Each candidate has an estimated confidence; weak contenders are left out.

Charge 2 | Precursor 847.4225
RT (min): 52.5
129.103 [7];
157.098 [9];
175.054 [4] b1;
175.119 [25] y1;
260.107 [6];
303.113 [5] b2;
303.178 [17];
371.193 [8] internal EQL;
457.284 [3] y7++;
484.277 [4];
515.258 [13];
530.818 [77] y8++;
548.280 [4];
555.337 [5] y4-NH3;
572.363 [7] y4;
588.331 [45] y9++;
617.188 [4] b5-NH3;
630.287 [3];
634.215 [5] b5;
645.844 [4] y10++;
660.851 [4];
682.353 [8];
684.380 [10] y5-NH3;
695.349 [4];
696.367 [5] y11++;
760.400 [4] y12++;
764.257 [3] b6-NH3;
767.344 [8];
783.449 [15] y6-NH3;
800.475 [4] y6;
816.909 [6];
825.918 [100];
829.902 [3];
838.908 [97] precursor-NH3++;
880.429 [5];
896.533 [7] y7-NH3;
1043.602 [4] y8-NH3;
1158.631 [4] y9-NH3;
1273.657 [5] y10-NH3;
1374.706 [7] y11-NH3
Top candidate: (+43.01)-MQTDDFIVEQLRR, probability 85%
Mods: carbamylation on the N-terminus
Formula: C71H116N22O24S
Share of listed intensity explained: 64%
Backbone bonds with an ion: 9 of 12
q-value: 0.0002
Protein: DUF465 domain-containing protein (NITINOP_2798, A0A0S4KX20)
Residues: 1-13
Observed mass: 1692.830 Da
Order not fixed by the main ion series: V8-E9, Q10-R12

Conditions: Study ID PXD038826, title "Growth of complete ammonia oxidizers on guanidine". organism=Candidatus Nitrospira inopinata. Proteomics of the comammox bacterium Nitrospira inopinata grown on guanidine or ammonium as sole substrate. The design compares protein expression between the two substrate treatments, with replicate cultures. Cleaved with trypsin. Instrument: Q Exactive HF, HCD.